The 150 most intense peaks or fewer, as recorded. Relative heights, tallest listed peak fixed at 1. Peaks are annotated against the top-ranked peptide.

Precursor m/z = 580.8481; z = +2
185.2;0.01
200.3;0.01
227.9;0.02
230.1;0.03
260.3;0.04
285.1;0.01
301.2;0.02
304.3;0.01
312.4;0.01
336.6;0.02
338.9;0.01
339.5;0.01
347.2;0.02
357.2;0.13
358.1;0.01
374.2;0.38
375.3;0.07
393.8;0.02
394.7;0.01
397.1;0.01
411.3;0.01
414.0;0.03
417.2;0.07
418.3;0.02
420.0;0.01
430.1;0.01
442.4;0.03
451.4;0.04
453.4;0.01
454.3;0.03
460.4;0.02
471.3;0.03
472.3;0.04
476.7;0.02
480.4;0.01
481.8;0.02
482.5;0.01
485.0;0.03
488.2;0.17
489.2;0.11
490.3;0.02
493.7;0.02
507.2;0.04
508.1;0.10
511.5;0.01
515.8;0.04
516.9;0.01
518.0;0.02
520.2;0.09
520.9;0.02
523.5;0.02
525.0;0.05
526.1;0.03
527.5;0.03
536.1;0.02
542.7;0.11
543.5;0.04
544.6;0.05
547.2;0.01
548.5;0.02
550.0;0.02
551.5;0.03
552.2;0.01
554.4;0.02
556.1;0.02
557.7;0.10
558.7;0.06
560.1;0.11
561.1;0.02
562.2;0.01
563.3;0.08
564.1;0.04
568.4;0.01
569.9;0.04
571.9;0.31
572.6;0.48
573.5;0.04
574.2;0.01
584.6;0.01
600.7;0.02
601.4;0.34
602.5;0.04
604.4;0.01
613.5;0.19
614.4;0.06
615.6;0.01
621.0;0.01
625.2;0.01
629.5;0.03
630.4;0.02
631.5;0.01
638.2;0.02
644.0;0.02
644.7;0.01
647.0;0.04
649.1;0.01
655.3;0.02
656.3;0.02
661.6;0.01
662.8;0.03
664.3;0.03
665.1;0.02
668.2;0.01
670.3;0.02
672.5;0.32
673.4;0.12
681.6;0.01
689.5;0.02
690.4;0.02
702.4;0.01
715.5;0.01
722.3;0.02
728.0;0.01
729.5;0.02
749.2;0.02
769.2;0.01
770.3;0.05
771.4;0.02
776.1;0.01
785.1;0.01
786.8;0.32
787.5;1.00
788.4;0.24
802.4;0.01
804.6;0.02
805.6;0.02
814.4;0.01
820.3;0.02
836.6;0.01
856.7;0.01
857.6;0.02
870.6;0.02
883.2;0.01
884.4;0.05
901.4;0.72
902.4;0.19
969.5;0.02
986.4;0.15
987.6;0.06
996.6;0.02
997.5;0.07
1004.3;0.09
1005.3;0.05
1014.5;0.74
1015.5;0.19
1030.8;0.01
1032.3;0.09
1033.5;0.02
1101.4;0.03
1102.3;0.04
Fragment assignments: {"787.5": "b(7)", "1014.5": "b(9)", "901.4": "b(8)", "374.2": "y(3)", "601.4": "b(5)", "672.5": "b(6)", "571.9": "precursor-H2O 2+", "788.4": "b(7) M+1", "902.4": "b(8) M+1", "1015.5": "b(9) M+1", "488.2": "b(4)", "986.4": "y(9)-H2O or a(9)", "357.2": "b(3)-H2O or y(3)-NH3", "560.1": "y(5)", "1004.3": "y(9)", "997.5": "b(9)-NH3", "884.4": "b(8)-NH3", "770.3": "b(7)-NH3", "1005.3": "y(9) M+1", "602.5": "b(5) M+1", "260.3": "y(2)", "472.3": "y(4)-NH3", "996.6": "b(9)-H2O", "771.4": "b(7)-NH3 M+1", "857.6": "y(8)", "656.3": "y(6)-NH3", "561.1": "y(5) M+1"}
Likeliest peptide: RFALLADNLK
How sure: 99%
Modifications: none
Elemental formula: C53H89N15O14
Calculated mass: 1159.6713 Da
Bonds covered: 8 of 9
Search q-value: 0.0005
Protein match: Peroxiredoxin-2C (PRXIIC, Q9FR35)
Protein positions: 129-138
Taxon: Oryza sativa
Observed mass: 1159.682 Da
Residues whose order the peaks leave open: A3-L4

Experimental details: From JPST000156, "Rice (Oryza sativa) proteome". The sample analysed here came from Oryza sativa. The sample: material: undifferentiated cultured cells; extract: tryptic digest; fraction: IEF fraction 5. The protein sample was treated with trypsin for digestion. Note that the instrument was LTQ Orbitrap. Expect fragment mass errors of up to 0.5 m/z.